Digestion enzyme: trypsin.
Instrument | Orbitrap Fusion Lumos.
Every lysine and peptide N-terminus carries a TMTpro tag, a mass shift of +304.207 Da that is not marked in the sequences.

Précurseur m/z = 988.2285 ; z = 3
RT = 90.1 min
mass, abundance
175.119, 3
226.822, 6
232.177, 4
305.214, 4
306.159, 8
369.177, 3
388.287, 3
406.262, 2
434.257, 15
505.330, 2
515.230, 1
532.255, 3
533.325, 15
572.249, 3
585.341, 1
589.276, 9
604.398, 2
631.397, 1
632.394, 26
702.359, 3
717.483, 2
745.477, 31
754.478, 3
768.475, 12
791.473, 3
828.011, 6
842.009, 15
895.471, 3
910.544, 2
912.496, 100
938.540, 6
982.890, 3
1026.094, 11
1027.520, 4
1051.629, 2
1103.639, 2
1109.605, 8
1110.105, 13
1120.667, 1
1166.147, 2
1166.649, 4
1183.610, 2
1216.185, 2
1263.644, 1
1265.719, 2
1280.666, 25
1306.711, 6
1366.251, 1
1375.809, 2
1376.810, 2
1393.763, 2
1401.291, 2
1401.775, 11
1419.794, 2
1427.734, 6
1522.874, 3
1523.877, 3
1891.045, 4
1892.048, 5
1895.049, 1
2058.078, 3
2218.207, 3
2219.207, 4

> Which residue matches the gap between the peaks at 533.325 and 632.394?
It works out to 99.069, which fits valine (V) (residue mass 99.068).

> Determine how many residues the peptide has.
Residues: 21.

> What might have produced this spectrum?
EVVLPFNKFPGVDPLLGPEMR - 0.99

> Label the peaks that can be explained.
[(175.119, "y1 +R"), (306.159, "y2 +M"), (532.255, "y4 +PE"), (589.276, "y5 +G"), (702.359, "y6 +L"), (912.496, "y8 +PL"), (1027.520, "y9 +D"), (1183.610, "y11 +GV"), (1280.666, "y12 +P"), (1427.734, "y13 +F"), (2218.207, "y17"), (1109.605, "y17++"), (1166.147, "y18++ +L"), (434.257, "b1 +E"), (533.325, "b2 +V"), (632.394, "b3 +V"), (745.477, "b4 +L"), (1103.639, "b7 +PFN"), (768.475, "b8++ +K"), (842.009, "b9++ +F"), (1026.094, "b13++"), (515.230, "y4-NH3"), (572.249, "y5-NH3"), (895.471, "y8-NH3"), (1263.644, "y12-NH3"), (406.262, "a1"), (505.330, "a2"), (604.398, "a3"), (717.483, "a4"), (369.177, "internal-PGVD"), (791.473, "internal-PFNK"), (938.540, "internal-PFNKF"), (305.214, "cleaved tag"), (1110.105, "y17++ M+1"), (1166.649, "y18++ M+1"), (2219.207, "y17 M+1")]

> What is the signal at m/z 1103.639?
mz=1103.639; ion=b7; description=the first 7 residues (EVVLPFN), charge 1+

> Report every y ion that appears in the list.
y1, y2, y4, y5, y6, y8, y9, y11, y12, y13, y17 and y18.

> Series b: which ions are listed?
b1, b2, b3, b4, b7, b8, b9 and b13.